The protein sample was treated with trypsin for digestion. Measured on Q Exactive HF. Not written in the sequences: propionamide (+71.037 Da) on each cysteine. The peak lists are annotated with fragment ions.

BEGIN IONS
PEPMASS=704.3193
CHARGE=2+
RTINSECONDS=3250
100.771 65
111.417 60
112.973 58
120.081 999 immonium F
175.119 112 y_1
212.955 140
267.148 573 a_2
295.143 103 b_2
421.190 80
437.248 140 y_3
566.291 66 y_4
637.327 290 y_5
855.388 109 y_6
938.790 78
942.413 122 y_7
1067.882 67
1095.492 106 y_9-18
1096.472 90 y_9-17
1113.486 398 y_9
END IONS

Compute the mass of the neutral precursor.
Subtract 1.00728 from the m/z and multiply the result by 2: 1406.624 Da.

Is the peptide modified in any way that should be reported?
Yes. Modification(s): dioxidation on W6.

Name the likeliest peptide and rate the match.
{"FFGNSW[+31.9898]AEVYR": 0.90}

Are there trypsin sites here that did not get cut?
No missed sites.

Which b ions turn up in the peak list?
b2.

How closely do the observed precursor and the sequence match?
Using the theoretical m/z of 704.3200, one obtains an error of -1.0 ppm.